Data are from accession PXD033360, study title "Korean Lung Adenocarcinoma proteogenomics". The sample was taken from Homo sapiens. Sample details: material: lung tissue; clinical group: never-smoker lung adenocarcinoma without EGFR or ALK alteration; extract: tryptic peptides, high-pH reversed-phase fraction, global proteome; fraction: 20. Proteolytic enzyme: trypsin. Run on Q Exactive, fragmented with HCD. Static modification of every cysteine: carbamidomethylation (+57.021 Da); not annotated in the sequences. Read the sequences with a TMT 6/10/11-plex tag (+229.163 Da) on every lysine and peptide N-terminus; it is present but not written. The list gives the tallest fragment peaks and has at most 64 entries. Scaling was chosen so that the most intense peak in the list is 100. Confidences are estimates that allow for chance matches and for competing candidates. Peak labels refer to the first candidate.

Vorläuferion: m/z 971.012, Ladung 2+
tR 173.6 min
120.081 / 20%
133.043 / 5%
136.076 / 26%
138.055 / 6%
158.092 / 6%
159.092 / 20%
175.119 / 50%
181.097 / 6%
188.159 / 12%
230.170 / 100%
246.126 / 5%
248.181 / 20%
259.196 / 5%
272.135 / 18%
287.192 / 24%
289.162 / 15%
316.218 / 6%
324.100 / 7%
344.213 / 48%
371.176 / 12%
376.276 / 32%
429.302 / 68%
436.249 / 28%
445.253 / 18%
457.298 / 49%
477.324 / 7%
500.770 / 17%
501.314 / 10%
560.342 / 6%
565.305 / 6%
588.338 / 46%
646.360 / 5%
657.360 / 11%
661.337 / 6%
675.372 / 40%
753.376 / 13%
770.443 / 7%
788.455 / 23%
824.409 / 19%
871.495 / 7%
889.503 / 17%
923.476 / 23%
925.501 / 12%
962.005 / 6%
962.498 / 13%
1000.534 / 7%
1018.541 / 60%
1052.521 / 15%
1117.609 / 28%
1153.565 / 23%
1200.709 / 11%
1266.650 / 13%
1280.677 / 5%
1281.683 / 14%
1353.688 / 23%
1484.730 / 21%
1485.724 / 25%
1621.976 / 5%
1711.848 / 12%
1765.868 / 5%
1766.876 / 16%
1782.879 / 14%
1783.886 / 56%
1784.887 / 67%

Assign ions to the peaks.
immonium C(cam) (133.043); immonium Y (136.076); y1-NH3 (158.092); y1 (175.119); whole tag (230.170); a1 (259.196); y2-NH3 (272.135); b1 (287.192); y2 (289.162); a2 (316.218); internal YC (324.100); b2 (344.213); a3 (429.302); b3 (457.298); y4 (501.314); a4 (560.342); b4 (588.338); b5-H2O (657.360); b5 (675.372); b6-H2O (770.443); b6 (788.455); y6 (824.409); b7-H2O (871.495); b7 (889.503); y7 (923.476); prec-H2O++ (962.005); prec-NH3++ (962.498); b8-H2O (1000.534); b8 (1018.541); y8 (1052.521); b9 (1117.609); y9 (1153.565); y10 (1266.650); b10 (1280.677); y11 (1353.688); y12 (1484.730); y12 iso1 (1485.724)

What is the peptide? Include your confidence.
GGIMSLTEVYCLVNR
How sure: very high, 99%